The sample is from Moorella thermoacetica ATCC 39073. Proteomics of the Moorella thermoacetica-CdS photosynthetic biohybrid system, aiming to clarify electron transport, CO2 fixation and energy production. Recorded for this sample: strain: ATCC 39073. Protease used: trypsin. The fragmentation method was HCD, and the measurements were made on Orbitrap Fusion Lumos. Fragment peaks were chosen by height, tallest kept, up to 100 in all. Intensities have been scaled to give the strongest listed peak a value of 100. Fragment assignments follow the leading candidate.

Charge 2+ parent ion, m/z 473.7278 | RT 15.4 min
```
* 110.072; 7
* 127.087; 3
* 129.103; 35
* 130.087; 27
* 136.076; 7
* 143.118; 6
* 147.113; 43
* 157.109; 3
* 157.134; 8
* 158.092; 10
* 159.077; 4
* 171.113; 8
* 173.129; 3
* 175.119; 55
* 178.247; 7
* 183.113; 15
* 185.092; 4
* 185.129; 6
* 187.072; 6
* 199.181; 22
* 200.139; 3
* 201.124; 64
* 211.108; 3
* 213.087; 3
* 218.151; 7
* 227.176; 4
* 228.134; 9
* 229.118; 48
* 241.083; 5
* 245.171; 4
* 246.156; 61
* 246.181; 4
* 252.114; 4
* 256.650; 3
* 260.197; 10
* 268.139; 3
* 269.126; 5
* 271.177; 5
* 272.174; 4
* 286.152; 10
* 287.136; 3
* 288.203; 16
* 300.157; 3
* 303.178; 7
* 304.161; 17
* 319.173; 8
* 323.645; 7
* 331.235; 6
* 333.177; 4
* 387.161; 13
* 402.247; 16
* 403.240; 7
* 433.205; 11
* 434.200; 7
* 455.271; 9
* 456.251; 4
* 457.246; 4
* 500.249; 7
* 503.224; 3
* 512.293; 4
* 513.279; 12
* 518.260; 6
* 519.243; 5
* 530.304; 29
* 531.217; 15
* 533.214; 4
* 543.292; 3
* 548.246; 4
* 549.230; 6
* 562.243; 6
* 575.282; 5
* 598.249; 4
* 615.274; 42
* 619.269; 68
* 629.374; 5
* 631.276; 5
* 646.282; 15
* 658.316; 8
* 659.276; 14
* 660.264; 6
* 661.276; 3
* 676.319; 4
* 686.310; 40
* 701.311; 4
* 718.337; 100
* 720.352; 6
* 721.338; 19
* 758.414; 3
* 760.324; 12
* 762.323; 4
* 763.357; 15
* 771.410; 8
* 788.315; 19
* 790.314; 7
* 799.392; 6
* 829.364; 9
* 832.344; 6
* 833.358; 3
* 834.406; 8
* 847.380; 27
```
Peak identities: 175.12 [y1 +R], 304.16 [y2 +E], 433.21 [y3 +E], 562.24 [y4 +E], 619.27 [y5 +G], 718.34 [y6 +V], 847.38 [y7 +E], 229.12 [b2 +VE], 157.11 [y1-H2O], 158.09 [y1-NH3], 286.15 [y2-H2O], 287.14 [y2-NH3], 701.31 [y6-NH3], 829.36 [y7-H2O], 211.11 [b2-H2O], 201.12 [a2]
Peptide: VEVGEEER 0.99
Elemental formula: C38H63N11O17; Error: +0.7 ppm; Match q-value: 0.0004; Observed mass: 945.441 Da; Order not shown by the fragments: none
Another precursor seems to contribute: LGEPDDSGR (2+), giving 171.11 [b2], 300.16 [b3], 319.17 [y3], 434.20 [y4], 549.23 [y5], 646.28 [y6], 832.34 [y8]